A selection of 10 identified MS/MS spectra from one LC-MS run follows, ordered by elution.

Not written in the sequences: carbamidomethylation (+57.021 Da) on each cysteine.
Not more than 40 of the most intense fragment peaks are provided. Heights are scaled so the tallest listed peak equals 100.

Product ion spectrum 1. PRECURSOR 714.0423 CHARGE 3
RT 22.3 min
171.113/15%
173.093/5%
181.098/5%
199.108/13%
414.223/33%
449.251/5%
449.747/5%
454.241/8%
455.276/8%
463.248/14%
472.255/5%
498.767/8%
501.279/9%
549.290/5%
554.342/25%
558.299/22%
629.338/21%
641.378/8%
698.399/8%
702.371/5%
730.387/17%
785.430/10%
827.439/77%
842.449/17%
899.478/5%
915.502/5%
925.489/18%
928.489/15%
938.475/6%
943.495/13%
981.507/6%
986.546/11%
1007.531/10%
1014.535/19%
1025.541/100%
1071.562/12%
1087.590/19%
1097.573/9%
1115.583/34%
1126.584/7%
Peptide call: RAQVVSGSGTATPTPTAGPTGAR
Estimated confidence: 99%
Chemical formula: C88H150N30O32
Monoisotopic mass: 2139.1032 Da
Backbone bonds with an ion: 15 of 22
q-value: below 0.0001
From protein: Uncharacterized protein (MDCFG202_LOCUS342199, A0A4U9FBK5)
Organism: Gibberella zeae
Matched peaks: internal TP-CO (171.113) | internal TA (173.093) | internal TP-H2O (181.098) | internal TP (199.108) | y9^2+ (414.223) | b4 (455.276) | b10-H2O^2+ (463.248) | b10^2+ (472.255) | b11-H2O^2+ (498.767) | y5 (501.279) | b12-H2O^2+ (549.290) | b5 (554.342) | y6 (558.299) | y7 (629.338) | b6 (641.378) | b7 (698.399) | y8 (730.387) | b8 (785.430) | y9 (827.439) | b9 (842.449) | a10 (915.502) | b10-H2O (925.489) | y10 (928.489) | b10 (943.495) | a11 (986.546) | y11-H2O (1007.531) | b11 (1014.535) | y11 (1025.541) | a12 (1087.590) | b12-H2O (1097.573) | b12 (1115.583) | y12 (1126.584)

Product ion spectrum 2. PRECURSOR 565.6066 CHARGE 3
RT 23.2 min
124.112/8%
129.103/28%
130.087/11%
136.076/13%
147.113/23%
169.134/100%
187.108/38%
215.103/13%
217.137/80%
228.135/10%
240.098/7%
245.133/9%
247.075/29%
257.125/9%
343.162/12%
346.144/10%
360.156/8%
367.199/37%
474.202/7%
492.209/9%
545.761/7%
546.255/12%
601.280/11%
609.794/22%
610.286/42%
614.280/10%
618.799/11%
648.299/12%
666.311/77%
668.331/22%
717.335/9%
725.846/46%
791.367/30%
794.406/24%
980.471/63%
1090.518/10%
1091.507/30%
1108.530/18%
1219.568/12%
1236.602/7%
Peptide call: IMDVQQGEKPSDGYK
Estimated confidence: 99%
Chemical formula: C72H115N19O26S
Monoisotopic mass: 1693.7981 Da
Backbone bonds with an ion: 10 of 14
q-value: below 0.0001
From protein: Chromatin modification-related protein EAF3 (FUG_LOCUS356003, A0A2H3G477)
Organism: Gibberella zeae
Matched peaks: y1-H2O (129.103) | y1-NH3 (130.087) | Imm-Y (136.076) | y1 (147.113) | internal DV-CO (187.108) | internal DV (215.103) | a2 (217.137) | internal VQ (228.135) | b2 (245.133) | internal MD (247.075) | internal QQ (257.125) | internal DVQ (343.162) | internal MDV (346.144) | b3 (360.156) | y3 (367.199) | internal MDVQ (474.202) | y10-H2O^2+ (545.761) | y10-NH3^2+ (546.255) | y11-H2O^2+ (609.794) | y11-NH3^2+ (610.286) | y11^2+ (618.799) | y6-H2O (648.299) | y6 (666.311) | y12^2+ (668.331) | y13-NH3^2+ (717.335) | y13^2+ (725.846) | y14^2+ (791.367) | y7 (794.406) | y9 (980.471) | y10-H2O (1090.518) | y10-NH3 (1091.507) | y10 (1108.530) | y11-NH3 (1219.568)

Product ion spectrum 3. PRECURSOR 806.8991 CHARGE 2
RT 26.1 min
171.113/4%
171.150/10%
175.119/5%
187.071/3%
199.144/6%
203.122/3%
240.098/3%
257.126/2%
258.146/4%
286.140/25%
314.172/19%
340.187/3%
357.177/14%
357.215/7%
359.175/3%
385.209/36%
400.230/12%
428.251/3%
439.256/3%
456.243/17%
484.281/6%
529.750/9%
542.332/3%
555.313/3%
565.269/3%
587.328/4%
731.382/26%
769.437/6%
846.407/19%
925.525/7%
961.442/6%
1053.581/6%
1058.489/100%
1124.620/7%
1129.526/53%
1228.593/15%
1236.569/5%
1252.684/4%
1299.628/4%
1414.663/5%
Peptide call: VVDAVAPDDGSGAANVR
Estimated confidence: 99%
Chemical formula: C66H109N21O26
Monoisotopic mass: 1611.7853 Da
Backbone bonds with an ion: 10 of 16
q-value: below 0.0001
From protein: CID domain-containing protein (FUG_LOCUS122110, A0A2H3HPY4)
Organism: Gibberella zeae
Matched peaks: internal AV (171.113) | a2 (171.150) | y1 (175.119) | internal DA (187.071) | b2 (199.144) | internal AAN (257.126) | internal VDA (286.140) | b3 (314.172) | internal DAVA (357.177) | a4 (357.215) | b4 (385.209) | b5 (484.281) | y11^2+ (529.750) | b6 (555.313) | y12^2+ (565.269) | y6 (587.328) | y8 (731.382) | y9 (846.407) | y10 (961.442) | y11 (1058.489) | y12 (1129.526) | y13 (1228.593) | y14 (1299.628) | y15 (1414.663)
Likely co-fragmented peptide: VMQQAQGVQQLPQR (2+, m/z 805.93): b3 (359.175) | y3 (400.230) | y6 (769.437) | y8 (925.525) | y9 (1053.581) | y10 (1124.620) | y11 (1252.684)

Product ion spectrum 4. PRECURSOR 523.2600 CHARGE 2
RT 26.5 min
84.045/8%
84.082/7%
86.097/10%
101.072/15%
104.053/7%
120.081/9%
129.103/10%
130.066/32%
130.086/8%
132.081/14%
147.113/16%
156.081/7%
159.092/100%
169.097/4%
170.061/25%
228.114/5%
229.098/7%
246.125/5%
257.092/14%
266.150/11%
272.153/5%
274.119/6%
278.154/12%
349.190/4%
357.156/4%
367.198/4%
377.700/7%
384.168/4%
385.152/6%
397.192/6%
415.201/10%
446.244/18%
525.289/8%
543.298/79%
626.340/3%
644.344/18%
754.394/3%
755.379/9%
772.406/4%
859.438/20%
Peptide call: WSQTPPAMK
Estimated confidence: 99%
Chemical formula: C47H72N12O13S
Monoisotopic mass: 1044.5063 Da
Backbone bonds with an ion: 8 of 8
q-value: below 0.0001
From protein: RNase III domain-containing protein (FUG_LOCUS237203, A0A4E9DWP1)
Organism: Gibberella zeae
Matched peaks: Imm-Q-NH3 (84.045) | Imm-K-NH3 (84.082) | Imm-Q (101.072) | Imm-M (104.053) | y1-H2O (129.103) | y1-NH3 (130.086) | y1 (147.113) | Imm-W (159.092) | internal PA (169.097) | a2 (246.125) | internal PPA (266.150) | y5^2+ (272.153) | b2 (274.119) | y2 (278.154) | y3 (349.190) | internal TPPA (367.198) | y7-H2O^2+ (377.700) | b3-H2O (384.168) | b3-NH3 (385.152) | internal PPAM (397.192) | y4 (446.244) | y5 (543.298) | y6-H2O (626.340) | y6 (644.344) | y7-H2O (754.394) | y7-NH3 (755.379) | y7 (772.406) | y8 (859.438)

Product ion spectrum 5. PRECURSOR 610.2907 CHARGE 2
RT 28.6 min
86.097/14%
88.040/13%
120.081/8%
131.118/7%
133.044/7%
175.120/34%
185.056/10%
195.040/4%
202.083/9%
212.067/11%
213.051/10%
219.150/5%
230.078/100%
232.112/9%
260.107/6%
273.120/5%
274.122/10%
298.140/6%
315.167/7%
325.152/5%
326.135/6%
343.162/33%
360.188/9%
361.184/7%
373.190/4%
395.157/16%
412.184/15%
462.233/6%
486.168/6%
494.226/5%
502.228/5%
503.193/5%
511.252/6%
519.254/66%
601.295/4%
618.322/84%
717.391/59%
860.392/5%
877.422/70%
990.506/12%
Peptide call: DNLCVVGTADR
Estimated confidence: 99%
Chemical formula: C48H82N16O19S
Monoisotopic mass: 1218.5663 Da
Backbone bonds with an ion: 8 of 10
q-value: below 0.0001
From protein: Uncharacterized protein (FUG_LOCUS35006, A0A2H3FJ89)
Organism: Gibberella zeae
Matched peaks: Imm-L/I (86.097) | a1 (88.040) | Imm-C(cam) (133.044) | y1 (175.120) | a2 (202.083) | b2-H2O (212.067) | b2-NH3 (213.051) | b2 (230.078) | internal CV-CO (232.112) | internal CV (260.107) | y2-NH3 (273.120) | internal LC (274.122) | a3 (315.167) | b3-H2O (325.152) | b3-NH3 (326.135) | b3 (343.162) | y3 (361.184) | internal LCV (373.190) | y4 (462.233) | b4-NH3 (486.168) | y5-NH3 (502.228) | b4 (503.193) | y5 (519.254) | y6 (618.322) | y7 (717.391) | y8-NH3 (860.392) | y8 (877.422) | y9 (990.506)

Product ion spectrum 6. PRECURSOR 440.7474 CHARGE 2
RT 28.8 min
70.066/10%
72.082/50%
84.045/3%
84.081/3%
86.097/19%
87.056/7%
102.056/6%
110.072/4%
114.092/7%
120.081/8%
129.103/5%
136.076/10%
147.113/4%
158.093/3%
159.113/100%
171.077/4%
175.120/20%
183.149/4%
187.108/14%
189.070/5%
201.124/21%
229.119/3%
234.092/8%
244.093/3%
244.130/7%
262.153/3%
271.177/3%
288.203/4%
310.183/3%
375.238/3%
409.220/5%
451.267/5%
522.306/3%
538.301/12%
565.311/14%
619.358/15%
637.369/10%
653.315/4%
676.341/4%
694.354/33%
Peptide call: SGVVYLSR
Estimated confidence: 99%
Chemical formula: C39H65N11O12
Monoisotopic mass: 879.4814 Da
Backbone bonds with an ion: 5 of 7
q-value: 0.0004
From protein: Pre-rRNA-processing protein ESF2 (ESF2, Q4HZ47)
Organism: Gibberella zeae
Matched peaks: Imm-V (72.082) | Imm-L/I (86.097) | Imm-Y (136.076) | y1-NH3 (158.093) | y1 (175.120) | b3 (244.130) | y2 (262.153) | y5-H2O^2+ (310.183) | y3 (375.238) | y4 (538.301) | y5-H2O (619.358) | y5 (637.369)

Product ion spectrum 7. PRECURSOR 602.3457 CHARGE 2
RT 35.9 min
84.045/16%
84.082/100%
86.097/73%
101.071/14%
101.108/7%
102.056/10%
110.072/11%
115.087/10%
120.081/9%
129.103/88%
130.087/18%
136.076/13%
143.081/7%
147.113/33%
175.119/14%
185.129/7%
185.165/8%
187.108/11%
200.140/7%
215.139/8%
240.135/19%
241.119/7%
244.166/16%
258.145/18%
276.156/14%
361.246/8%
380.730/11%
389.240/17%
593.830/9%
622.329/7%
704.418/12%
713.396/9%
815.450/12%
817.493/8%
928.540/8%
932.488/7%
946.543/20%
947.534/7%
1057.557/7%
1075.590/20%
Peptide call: KEEITTLLEK
Estimated confidence: 99%
Chemical formula: C53H94N12O19
Monoisotopic mass: 1202.6758 Da
Backbone bonds with an ion: 7 of 9
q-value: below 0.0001
From protein: Elongation factor 2 (FUG_LOCUS187912, A0A2H3G3C5)
Organism: Gibberella zeae
Matched peaks: Imm-E-H2O (84.045) | Imm-K-NH3 (84.082) | Imm-L/I (86.097) | a1 (101.108) | Imm-E (102.056) | y1-H2O (129.103) | y1-NH3 (130.087) | y1 (147.113) | internal IT (215.139) | b2-H2O (240.135) | b2-NH3 (241.119) | b2 (258.145) | y2 (276.156) | y3 (389.240) | precursor-NH3^2+ (593.830) | y6 (704.418) | b7 (815.450) | y7 (817.493) | b8 (928.540) | y8 (946.543) | y9 (1075.590)

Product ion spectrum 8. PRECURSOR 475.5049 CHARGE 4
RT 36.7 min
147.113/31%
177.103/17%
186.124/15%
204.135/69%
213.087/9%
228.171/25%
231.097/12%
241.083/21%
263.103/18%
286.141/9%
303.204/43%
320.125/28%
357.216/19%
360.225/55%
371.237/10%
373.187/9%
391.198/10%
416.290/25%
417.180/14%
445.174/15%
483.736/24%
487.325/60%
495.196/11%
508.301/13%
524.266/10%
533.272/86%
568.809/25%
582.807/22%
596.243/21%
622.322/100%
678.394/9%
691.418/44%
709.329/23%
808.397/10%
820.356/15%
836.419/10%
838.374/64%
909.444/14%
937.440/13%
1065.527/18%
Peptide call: VKEITGGHGADVIFDGVGK
Estimated confidence: 99%
Chemical formula: C84H135N23O27
Monoisotopic mass: 1897.9898 Da
Backbone bonds with an ion: 9 of 18
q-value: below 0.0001
Matched peaks: y1 (147.113) | y2-H2O (186.124) | y2 (204.135) | b2 (228.171) | internal FD (263.103) | internal ADV (286.141) | y3 (303.204) | internal FDG (320.125) | b3 (357.216) | y4 (360.225) | b11-H2O^2+ (524.266) | b11^2+ (533.272) | b12^2+ (582.807) | y6 (622.322) | y17^2+ (836.419) | b11 (1065.527)

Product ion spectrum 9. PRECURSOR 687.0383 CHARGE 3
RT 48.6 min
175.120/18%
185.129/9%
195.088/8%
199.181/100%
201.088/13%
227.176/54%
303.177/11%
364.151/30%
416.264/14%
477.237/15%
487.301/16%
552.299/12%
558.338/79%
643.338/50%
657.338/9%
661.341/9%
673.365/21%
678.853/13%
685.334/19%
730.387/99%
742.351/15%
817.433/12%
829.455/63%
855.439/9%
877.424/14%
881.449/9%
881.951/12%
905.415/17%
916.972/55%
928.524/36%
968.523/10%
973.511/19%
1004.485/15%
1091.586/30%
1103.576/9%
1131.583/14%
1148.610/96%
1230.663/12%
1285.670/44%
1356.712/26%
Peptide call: ILAEYLAHGYVVGDAAIQR
Estimated confidence: 99%
Chemical formula: C94H147N25O27
Monoisotopic mass: 2058.0898 Da
Backbone bonds with an ion: 16 of 18
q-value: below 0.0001
Matched peaks: y1 (175.120) | internal LA (185.129) | internal HG (195.088) | a2 (199.181) | internal AE (201.088) | b2 (227.176) | y2 (303.177) | internal AEY (364.151) | y3 (416.264) | internal LAEY (477.237) | y4 (487.301) | y5 (558.338) | y12^2+ (643.338) | y6 (673.365) | y13^2+ (678.853) | y7 (730.387) | y8 (829.455) | y16^2+ (881.449) | y16^2+ iso1 (881.951) | y17^2+ (916.972) | y9 (928.524) | b9 (968.523) | y18^2+ (973.511) | y10 (1091.586) | b10 (1131.583) | y11 (1148.610) | b11 (1230.663) | y12 (1285.670) | y13 (1356.712)

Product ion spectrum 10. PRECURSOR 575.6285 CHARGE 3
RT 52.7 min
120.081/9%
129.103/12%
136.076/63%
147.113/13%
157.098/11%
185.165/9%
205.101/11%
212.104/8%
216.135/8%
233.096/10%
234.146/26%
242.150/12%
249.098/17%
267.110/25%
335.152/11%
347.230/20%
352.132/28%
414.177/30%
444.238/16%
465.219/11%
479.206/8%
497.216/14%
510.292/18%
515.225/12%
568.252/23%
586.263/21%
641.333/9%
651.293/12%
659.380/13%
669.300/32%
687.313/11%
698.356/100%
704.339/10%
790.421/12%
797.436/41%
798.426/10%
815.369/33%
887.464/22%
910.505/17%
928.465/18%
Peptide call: EHFTATQLVGMYLSK
Estimated confidence: 99%
Chemical formula: C78H121N19O23S
Monoisotopic mass: 1723.8603 Da
Backbone bonds with an ion: 14 of 14
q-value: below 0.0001
From protein: Uncharacterized protein (FUG_LOCUS511931, A0A2H3H8F9)
Organism: Gibberella zeae
Matched peaks: Imm-F (120.081) | y1-H2O (129.103) | Imm-Y (136.076) | y1 (147.113) | internal VG (157.098) | y2-H2O (216.135) | y2 (234.146) | internal QL (242.150) | b2-H2O (249.098) | b2 (267.110) | b6-H2O^2+ (335.152) | y3 (347.230) | internal GMY (352.132) | b3 (414.177) | internal GMYL (465.219) | b4-H2O (497.216) | y4 (510.292) | b4 (515.225) | b5-H2O (568.252) | b5 (586.263) | y5 (641.333) | b6-H2O (669.300) | b6 (687.313) | y6 (698.356) | y7 (797.436) | y14^2+ (798.426) | b7 (815.369) | y8 (910.505) | b8 (928.465)

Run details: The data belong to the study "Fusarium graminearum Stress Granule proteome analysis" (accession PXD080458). Species: Fusarium graminearum. Experimental condition: extract: stress granule-enriched fraction. Protease for the digest: trypsin. Instrument used: Q Exactive.